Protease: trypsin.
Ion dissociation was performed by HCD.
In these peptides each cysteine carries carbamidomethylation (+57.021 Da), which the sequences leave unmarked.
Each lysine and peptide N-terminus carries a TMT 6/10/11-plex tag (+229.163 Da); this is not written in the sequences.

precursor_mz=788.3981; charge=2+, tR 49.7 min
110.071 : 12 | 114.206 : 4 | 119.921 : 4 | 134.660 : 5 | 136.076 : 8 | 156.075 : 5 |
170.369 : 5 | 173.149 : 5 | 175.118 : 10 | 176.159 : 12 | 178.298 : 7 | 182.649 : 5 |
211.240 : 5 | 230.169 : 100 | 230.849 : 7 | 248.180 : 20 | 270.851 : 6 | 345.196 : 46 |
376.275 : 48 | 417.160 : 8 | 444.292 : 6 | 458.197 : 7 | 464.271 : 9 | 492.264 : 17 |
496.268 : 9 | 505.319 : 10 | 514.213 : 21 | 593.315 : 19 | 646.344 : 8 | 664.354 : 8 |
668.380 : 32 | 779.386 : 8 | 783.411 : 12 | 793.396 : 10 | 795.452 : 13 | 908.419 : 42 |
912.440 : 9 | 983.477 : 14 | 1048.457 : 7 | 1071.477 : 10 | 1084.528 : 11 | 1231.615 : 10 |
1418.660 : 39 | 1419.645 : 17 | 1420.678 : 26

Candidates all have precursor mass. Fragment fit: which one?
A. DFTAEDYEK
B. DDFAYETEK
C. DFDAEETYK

A = DFTAEDYEK. The counts of b and y ions that match are 15 for A, 5 for B and 5 for C.

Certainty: high, 99%
Annotation: 376.275 = y1 +K | 505.319 = y2 +E | 668.380 = y3 +Y | 783.411 = y4 +D | 912.440 = y5 +E | 983.477 = y6 +A | 1084.528 = y7 +T | 1231.615 = y8 +F | 345.196 = b1 +D | 492.264 = b2 +F | 593.315 = b3 +T | 664.354 = b4 +A | 793.396 = b5 +E | 908.419 = b6 +D | 1071.477 = b7 +Y | 646.344 = b4-H2O | 464.271 = a2 | 779.386 = p-H2O(2+) | 417.160 = int TAED | 136.076 = Y immonium | 230.169 = intact tag